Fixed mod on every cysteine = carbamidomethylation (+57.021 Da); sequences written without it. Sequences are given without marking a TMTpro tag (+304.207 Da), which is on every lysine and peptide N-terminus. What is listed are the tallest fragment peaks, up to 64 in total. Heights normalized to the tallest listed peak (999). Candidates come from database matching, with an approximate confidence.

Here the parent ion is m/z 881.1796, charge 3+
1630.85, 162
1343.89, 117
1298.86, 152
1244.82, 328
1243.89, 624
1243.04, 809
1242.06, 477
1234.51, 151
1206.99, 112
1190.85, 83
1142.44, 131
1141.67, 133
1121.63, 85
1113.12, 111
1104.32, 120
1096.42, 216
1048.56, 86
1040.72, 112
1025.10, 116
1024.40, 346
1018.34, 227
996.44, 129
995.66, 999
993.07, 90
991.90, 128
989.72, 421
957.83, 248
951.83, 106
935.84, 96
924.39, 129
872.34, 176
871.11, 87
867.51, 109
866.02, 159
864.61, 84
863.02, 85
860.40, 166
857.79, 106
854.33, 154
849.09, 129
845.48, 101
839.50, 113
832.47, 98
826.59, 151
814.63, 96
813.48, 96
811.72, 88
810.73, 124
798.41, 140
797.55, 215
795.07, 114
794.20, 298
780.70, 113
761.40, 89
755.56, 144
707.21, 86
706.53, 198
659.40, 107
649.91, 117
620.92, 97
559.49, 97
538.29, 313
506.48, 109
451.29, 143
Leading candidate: IQLSNQELLGDDQKK
Est. probability: 0.99
PTMs: only the fixed ones
Elemental formula: C97[13C]21H200N24[15N]6O36
Monoisotopic mass: 2640.5268 Da
Cleavages seen: 10 of 14
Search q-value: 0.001
Neutral mass: 2640.517 Da
Order taken from the database: S4-N5, Q6-E7, Q13-K14
Labelled peaks: 1242.06 = y5+, 1096.42 = b14++, 706.53 = y7++, 860.40 = b5+, 1630.85 = b12+, 1298.86 = y6+, 451.29 = y1+, 991.90 = y12++, 649.91 = y6++, 1343.89 = b9+, 1113.12 = y14++, 506.48 = y3++, 659.40 = b3+, 832.47 = a5+, 559.49 = b7++, 871.11 = b13-H2O++, 1048.56 = y13++

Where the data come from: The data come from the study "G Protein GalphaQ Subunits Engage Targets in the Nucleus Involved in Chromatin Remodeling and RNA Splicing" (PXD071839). The sample material stems from Homo sapiens. The sample: strain: HEK293A; material: cells; extract: streptavidin pulldown of biotinylated proteins; multiplexed conditions: Galphaq(Q209L)-TurboID, Galphaq(wild type)-TurboID, TurboID-CaaX control. The peptides come from proteins digested with trypsin. The instrument in this experiment was Orbitrap Fusion; ions were fragmented by CID. Fragments were measured at unit resolution, so match them within 0.5 m/z.